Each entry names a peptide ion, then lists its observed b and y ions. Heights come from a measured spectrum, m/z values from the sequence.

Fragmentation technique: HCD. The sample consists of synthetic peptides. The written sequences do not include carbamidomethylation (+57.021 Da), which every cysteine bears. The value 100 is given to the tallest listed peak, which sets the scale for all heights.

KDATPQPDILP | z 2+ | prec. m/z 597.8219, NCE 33
116.071  100 y(1)
966.489  36 b(9)
853.405  35 b(8)
641.325  24 b(6)
1079.573  21 b(10)
229.155  21 y(2)
416.214  8 b(4)
427.206  4 b(8)++
321.166  4 b(6)++
244.129  3 b(2)
483.748  2 b(9)++
682.377  2 y(6)
315.166  2 b(3)
554.318  1 y(5)
779.430  1 y(7)
513.267  1 b(5)
540.290  1 b(10)++

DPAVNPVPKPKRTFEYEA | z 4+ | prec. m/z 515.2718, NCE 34
284.124  100 b(3)
497.235  66 b(5)
213.087  49 b(2)
383.193  27 b(4)
683.362  26 y(11)++
594.288  17 b(6)
1140.568  10 y(9)
838.960  8 b(15)++
781.422  7 y(13)++
559.642  6 b(15)+++
570.788  5 y(9)++
923.497  4 y(16)++
838.444  4 y(14)++
613.997  4 b(16)+++
219.098  3 y(2)
634.835  3 y(10)++
382.161  3 y(3)
559.298  2 y(14)+++
572.330  2 b(11)++

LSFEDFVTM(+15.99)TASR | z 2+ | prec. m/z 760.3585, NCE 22
682.319  100 y(6)
660.300  63 y(11)++
781.387  53 y(7)
1043.483  37 y(9)
928.456  30 y(8)
434.236  24 y(4)
592.261  22 b(5)
262.151  22 y(2)
581.271  21 y(5)
477.234  21 b(4)
1172.525  19 y(10)
838.398  19 b(7)
739.330  17 b(6)
703.816  14 y(12)++
333.188  12 y(3)
201.123  11 b(2)
175.119  7 y(1)
1319.594  7 y(11)
348.192  5 b(3)
1086.481  4 b(9)
586.766  3 y(10)++
939.446  3 b(8)
1406.626  3 y(12)
1258.566  3 b(11)
1187.529  2 b(10)
1345.598  1 b(12)
522.245  1 y(9)++
464.731  1 y(8)++
391.197  1 y(7)++

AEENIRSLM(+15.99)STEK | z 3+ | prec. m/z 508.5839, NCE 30
662.332  100 y(11)++
726.854  32 y(12)++
597.811  27 y(10)++
201.087  25 b(2)
147.113  24 y(1)
484.247  8 y(8)++
540.790  4 y(9)++
464.235  3 y(4)
611.271  3 y(5)

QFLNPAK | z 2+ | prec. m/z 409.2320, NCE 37
315.203  100 y(3)
147.113  48 y(1)
218.150  34 y(2)
429.246  20 y(4)
542.330  10 y(5)
276.134  3 b(2)
389.218  3 b(3)
503.261  2 b(4)
689.398  2 y(6)
345.203  1 y(6)++

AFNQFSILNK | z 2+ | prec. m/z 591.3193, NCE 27
963.526  100 y(8)
721.424  88 y(6)
574.356  59 y(5)
219.113  48 b(2)
374.240  38 y(3)
261.156  37 y(2)
849.483  37 y(7)
482.267  24 y(8)++
333.156  17 b(3)
487.324  14 y(4)
147.113  13 y(1)
461.214  13 b(4)
555.801  9 y(9)++
608.283  9 b(5)
425.245  4 y(7)++
808.399  3 b(7)
695.315  2 b(6)
1110.594  1 y(9)
921.483  1 b(8)
1035.526  1 b(9)

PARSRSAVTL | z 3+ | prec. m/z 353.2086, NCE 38
328.185  100 b(6)++
363.704  97 b(7)++
132.102  71 y(1)
284.669  60 b(5)++
726.401  20 b(7)
413.238  18 b(8)++
233.150  14 y(2)
169.097  9 b(2)
325.198  7 b(3)
655.363  6 b(6)
412.230  4 b(4)
568.331  2 b(5)
825.469  2 b(8)
463.762  1 b(9)++
480.783  1 y(9)++

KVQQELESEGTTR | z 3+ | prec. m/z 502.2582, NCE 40
434.236  100 y(4)
650.310  86 y(6)
175.119  78 y(1)
613.330  50 b(5)
779.353  35 y(7)
563.278  27 y(5)
726.414  16 b(6)
356.229  11 b(3)
484.288  11 b(4)
276.167  10 y(2)
228.171  8 b(2)
377.214  8 y(3)
307.169  7 b(5)++

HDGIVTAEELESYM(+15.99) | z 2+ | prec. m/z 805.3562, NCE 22
166.053  100 y(1)
329.117  64 y(2)
416.149  57 y(3)
1194.564  52 b(11)
522.267  28 b(5)
1065.521  27 b(10)
1281.596  27 b(12)
952.437  26 b(9)
823.394  21 b(8)
545.191  19 y(4)
658.275  14 y(5)
1444.659  13 b(13)
694.352  13 b(7)
623.315  12 b(6)
423.199  12 b(4)
533.264  10 b(10)++
787.318  10 y(6)
597.786  8 b(11)++
1088.445  7 y(9)
641.302  7 b(12)++
916.360  6 y(7)
987.398  4 y(8)
476.722  4 b(9)++
253.093  4 b(2)
1187.514  3 y(10)
310.115  1 b(3)
722.833  1 b(13)++

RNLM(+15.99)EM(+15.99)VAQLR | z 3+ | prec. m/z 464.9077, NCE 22
487.299  100 y(4)
404.178  89 b(6)++
586.367  64 y(5)
660.313  33 b(5)
416.262  31 y(3)
807.349  26 b(6)
531.271  23 b(4)
384.235  19 b(3)
330.660  18 b(5)++
453.712  15 b(7)++
266.139  12 b(4)++
288.203  9 y(2)
733.403  9 y(6)
489.231  8 b(8)++
862.445  8 y(7)
175.119  6 y(1)
431.726  6 y(7)++
244.153  5 y(4)++
906.417  5 b(7)
293.687  4 y(5)++
505.244  3 y(8)++
271.151  3 b(2)
977.454  1 b(8)
609.802  1 b(10)++

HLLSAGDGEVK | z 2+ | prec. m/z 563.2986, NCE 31
875.447  100 y(9)
251.150  87 b(2)
762.363  35 y(8)
988.531  32 y(10)
880.416  24 b(9)
246.181  20 y(2)
432.245  20 y(4)
147.113  15 y(1)
675.331  10 y(7)
364.234  10 b(3)
604.294  8 y(6)
694.352  8 b(7)
979.484  7 b(10)
751.373  6 b(8)
451.266  3 b(4)
522.303  3 b(5)
579.325  2 b(6)
547.272  2 y(5)
375.224  2 y(3)
347.680  1 b(7)++
376.190  1 b(8)++
440.712  1 b(9)++

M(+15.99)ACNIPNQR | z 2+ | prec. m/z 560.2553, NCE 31
514.273  100 y(4)
901.431  30 y(7)
741.400  19 y(6)
219.080  12 b(2)
627.357  11 y(5)
606.237  11 b(5)
175.119  11 y(1)
379.110  7 b(3)
972.468  7 y(8)
493.153  6 b(4)

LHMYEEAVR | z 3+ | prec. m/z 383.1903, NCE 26
382.191  100 b(3)
345.224  89 y(3)
474.267  61 y(4)
251.150  60 b(2)
175.119  44 y(1)
274.187  42 y(2)
545.254  30 b(4)
674.297  26 b(5)
803.339  7 b(6)
603.310  6 y(5)
173.116  3 y(3)++
337.652  3 b(5)++
766.373  1 y(6)
517.740  1 y(8)++